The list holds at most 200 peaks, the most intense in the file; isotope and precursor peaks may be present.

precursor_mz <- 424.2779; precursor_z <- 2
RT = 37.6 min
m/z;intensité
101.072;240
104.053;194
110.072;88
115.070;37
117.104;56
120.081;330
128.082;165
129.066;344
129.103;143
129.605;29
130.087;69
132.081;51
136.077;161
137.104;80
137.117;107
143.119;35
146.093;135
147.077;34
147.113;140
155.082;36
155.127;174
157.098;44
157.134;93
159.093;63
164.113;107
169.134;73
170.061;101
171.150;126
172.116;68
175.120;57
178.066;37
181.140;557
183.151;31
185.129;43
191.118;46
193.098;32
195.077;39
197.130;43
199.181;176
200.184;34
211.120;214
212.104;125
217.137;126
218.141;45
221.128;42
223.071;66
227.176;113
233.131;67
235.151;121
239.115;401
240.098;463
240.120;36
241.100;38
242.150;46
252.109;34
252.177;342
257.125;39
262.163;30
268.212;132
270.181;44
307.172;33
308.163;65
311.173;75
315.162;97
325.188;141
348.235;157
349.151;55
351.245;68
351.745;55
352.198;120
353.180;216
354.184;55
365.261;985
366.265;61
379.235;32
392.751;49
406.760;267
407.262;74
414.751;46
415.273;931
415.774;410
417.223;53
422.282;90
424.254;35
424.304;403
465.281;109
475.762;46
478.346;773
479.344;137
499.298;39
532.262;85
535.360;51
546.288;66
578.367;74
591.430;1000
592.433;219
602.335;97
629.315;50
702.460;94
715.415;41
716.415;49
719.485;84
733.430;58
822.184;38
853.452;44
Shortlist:
1. QQLILAR[Label:13C(6)] (confidence 99%)
PTMs: a heavy SILAC label on R7; Monoisotopic mass: 846.5383 Da; Precursor error: +3.5 ppm; Explained intensity: 55%; Bonds covered: 6 of 6; Observed mass: 846.541 Da
Peaks accounted for: a1 (101.072); int. LA-CO (157.134); y1-NH3 (164.113); y1 (181.140); int. LA (185.129); int. LI-CO (199.181); int. LI-CO isotope (200.184); int. LI (227.176); y2-NH3 (235.151); b2-H2O (239.115); b2-NH3 (240.098); b2-H2O isotope (240.120); b2-NH3 isotope (241.100); int. QL (242.150); y2 (252.177); b2 (257.125); y3-NH3 (348.235); b3-H2O (352.198); b3-NH3 (353.180); b3-NH3 isotope (354.184); y3 (365.261); y3 isotope (366.265); p-H2O(2+) (415.273); p-H2O(2+) isotope (415.774); b4-H2O (465.281); y4 (478.346); b5-H2O (578.367); y5 (591.430); y5 isotope (592.433); y6-NH3 (702.460); y6 (719.485)

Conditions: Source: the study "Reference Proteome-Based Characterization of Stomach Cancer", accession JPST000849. Sampled organism(s): Homo sapiens. Sample details: strain: MKN-74; material: cells; health: stomach cancer; fraction: fraction 7. Proteins were cut into peptides with trypsin. For these measurements the instrument was Q Exactive and fragmentation was done by HCD.